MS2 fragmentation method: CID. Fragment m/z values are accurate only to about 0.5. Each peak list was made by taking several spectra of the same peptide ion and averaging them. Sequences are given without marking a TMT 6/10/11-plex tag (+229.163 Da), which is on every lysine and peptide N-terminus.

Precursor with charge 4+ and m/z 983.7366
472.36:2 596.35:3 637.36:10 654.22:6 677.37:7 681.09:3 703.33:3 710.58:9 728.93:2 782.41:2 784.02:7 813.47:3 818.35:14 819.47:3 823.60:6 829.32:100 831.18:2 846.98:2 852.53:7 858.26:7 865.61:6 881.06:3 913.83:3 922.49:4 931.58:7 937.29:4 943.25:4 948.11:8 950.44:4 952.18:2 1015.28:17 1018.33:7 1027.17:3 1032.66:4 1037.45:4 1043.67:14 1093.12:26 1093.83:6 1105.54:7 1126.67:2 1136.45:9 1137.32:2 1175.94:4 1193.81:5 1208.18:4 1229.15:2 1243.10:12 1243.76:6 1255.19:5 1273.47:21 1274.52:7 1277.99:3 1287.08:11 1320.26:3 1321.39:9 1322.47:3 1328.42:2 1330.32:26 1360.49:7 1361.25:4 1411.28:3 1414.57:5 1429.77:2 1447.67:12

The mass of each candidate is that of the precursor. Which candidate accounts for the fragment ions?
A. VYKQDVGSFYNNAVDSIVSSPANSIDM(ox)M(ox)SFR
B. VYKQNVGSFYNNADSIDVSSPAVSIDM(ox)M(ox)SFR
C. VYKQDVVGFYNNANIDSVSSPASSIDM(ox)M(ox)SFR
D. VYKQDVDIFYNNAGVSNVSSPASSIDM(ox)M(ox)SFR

Answer: D
Per candidate, the matched b and y ions number 9 for A, 6 for B, 20 for C and 27 for D.

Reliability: almost certain, 99%
Fragment ions: 637.36 [y11++]; 703.33 [y5]; 710.58 [b8++]; 818.35 [y6]; 819.47 [y6 isotope]; 829.32 [b18+++]; 931.58 [y7]; 1015.28 [b13++]; 1018.33 [y8]; 1043.67 [b14++]; 1093.12 [b15++ or y21-H2O++]; 1105.54 [y9]; 1136.45 [b16++]; 1193.81 [b17++]; 1243.10 [b18++]; 1273.47 [y11]; 1274.52 [y11 isotope]; 1287.08 [b19++]; 1321.39 [b20-H2O++]; 1330.32 [b20++]; 1360.49 [y12]; 1447.67 [y13]